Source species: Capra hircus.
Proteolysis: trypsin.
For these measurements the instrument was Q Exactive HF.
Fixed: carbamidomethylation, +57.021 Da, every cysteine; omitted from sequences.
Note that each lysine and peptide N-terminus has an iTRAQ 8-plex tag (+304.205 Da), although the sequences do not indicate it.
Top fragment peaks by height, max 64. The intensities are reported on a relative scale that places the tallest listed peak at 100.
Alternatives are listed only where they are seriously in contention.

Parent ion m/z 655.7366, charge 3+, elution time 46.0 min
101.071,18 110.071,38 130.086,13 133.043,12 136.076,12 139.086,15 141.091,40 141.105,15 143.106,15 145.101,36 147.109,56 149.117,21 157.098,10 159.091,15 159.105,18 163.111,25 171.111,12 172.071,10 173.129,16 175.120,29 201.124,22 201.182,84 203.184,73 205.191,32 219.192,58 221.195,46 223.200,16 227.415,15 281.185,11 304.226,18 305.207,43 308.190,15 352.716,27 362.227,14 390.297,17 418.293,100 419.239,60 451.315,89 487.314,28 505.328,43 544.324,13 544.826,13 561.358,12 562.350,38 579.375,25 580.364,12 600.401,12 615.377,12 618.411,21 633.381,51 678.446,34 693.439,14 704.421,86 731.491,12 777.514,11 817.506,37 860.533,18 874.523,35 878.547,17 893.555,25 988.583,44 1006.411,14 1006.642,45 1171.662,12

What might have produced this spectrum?
* LSQALGNVTVVQK (99%)

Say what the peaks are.
451.315: y1 +K; 579.375: y2 +Q; 678.446: y3 +V; 777.514: y4 +V; 878.547: y5 +T; 418.293: b1 +L; 505.328: b2 +S; 633.381: b3 +Q; 704.421: b4 +A; 817.506: b5 +L; 874.523: b6 +G; 988.583: b7 +N; 562.350: y2-17; 487.314: b2-18; 615.377: b3-18; 1171.662: b9-17; 390.297: a1; 101.071: imm. Q